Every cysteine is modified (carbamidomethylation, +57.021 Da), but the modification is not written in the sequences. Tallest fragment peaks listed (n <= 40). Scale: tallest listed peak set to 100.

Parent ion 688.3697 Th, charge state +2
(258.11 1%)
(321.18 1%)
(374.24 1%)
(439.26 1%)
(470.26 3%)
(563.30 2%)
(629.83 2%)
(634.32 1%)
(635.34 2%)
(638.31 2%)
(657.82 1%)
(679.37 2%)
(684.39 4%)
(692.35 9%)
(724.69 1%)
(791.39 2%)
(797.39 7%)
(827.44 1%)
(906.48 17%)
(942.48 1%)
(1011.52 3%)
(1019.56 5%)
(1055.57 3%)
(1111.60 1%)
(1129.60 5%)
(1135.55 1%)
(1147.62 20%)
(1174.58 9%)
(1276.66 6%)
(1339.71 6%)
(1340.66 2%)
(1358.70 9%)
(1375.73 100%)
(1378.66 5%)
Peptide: VEQLK[hydroxyisobutyryl]EELSSK (very likely, 90%)
Mods: hydroxyisobutyrylation on K5
Chemical formula: C59H102N14O23
Calculated monoisotopic mass: 1374.7242 Da
Intensity explained: 76%
Backbone bonds with an ion: 8 of 10
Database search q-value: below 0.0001
Protein's organism: Mus musculus
Order not fixed by the main ion series: S9-K11
Identified fragments: 321.18 (y_3), 470.26 (b_4), 563.30 (y_5), 629.83 (y_10-18^2+), 684.39 (b_5), 692.35 (y_6), 906.48 (y_7), 942.48 (b_7), 1019.56 (y_8), 1055.57 (b_8), 1129.60 (y_9-18), 1147.62 (y_9), 1276.66 (y_10), 1375.73 (p)

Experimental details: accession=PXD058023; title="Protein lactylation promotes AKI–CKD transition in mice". Species sampled: Mus musculus. Conditions of this sample: material: kidney. The peptides result from digestion with trypsin. The instrument used was timsTOF Pro. Fragment peaks have been charge-reduced to 1+ wherever their charge could be determined.